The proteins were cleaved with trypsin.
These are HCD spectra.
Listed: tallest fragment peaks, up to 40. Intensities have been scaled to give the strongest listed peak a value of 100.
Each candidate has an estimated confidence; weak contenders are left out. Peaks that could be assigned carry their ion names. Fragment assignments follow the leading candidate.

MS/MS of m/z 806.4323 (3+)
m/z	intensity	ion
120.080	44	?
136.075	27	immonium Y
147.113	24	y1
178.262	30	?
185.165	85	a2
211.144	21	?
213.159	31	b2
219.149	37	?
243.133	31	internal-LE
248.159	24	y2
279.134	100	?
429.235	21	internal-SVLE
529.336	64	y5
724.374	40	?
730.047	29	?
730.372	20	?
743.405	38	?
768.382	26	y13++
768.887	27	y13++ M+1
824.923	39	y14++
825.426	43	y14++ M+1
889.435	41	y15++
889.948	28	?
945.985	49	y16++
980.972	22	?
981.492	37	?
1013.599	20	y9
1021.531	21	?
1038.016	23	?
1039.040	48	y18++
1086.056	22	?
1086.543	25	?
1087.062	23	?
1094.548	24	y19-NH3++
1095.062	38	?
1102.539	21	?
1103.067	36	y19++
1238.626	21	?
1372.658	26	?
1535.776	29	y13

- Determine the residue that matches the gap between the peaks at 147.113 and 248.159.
  Gap 101.046: threonine (T), residue mass 101.048.

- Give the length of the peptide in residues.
  21 residues long.

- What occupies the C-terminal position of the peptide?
  Residue: lysine (K).

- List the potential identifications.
  VLQSVLEIYDDEKNIEPALTK 0.99

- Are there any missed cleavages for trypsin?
  Count: 1. Location: after K13.

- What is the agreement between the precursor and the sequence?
  The mass error is +0.6 ppm, as the calculated m/z is 806.4319.

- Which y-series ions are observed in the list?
  y1, y2, y5, y9, y13, y14, y15, y16, y18 and y19.

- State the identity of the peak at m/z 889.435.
  For m/z 889.435, the assignment is y15++: the last 15 residues (EIYDDEKNIEPALTK), charge 2+.